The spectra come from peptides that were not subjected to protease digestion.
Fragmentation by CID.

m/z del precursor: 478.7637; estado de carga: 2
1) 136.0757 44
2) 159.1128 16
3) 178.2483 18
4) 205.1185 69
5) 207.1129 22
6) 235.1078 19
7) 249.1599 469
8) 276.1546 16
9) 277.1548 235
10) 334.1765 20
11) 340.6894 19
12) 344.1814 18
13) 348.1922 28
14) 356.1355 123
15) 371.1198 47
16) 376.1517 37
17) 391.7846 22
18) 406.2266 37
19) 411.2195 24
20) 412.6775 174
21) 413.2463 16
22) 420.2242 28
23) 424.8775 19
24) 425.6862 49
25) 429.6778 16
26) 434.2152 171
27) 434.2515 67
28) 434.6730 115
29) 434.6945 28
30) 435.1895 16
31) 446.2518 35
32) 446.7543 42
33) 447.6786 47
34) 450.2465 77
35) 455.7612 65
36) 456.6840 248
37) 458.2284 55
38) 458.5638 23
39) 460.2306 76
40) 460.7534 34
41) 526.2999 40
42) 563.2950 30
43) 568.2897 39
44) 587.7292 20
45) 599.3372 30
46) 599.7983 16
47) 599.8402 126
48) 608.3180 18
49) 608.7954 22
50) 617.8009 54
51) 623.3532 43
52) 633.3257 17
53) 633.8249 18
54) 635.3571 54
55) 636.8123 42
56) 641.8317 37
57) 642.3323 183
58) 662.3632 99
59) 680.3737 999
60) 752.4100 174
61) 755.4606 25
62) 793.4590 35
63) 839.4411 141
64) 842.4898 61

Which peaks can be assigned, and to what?
205.1185  y2
276.1546  y3
526.2999  y5
623.3532  y6
680.3737  y7
340.6894  y7(2+)
793.4590  y8
277.1548  b2
334.1765  b3
568.2897  b5
752.4100  b7
839.4411  b8
420.2242  b8(2+)
662.3632  y7-H2O
411.2195  b8-H2O(2+)
249.1599  a2
136.0757  immonium Y

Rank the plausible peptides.
YLGPHIASV, probability 0.99

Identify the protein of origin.
Vacuole membrane protein 1 (VMP1, Q96GC9), residues 137 to 145.

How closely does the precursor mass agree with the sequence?
The m/z calculates to 478.7636, so the error is +0.1 ppm.

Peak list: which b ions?
b2, b3, b5, b7 and b8.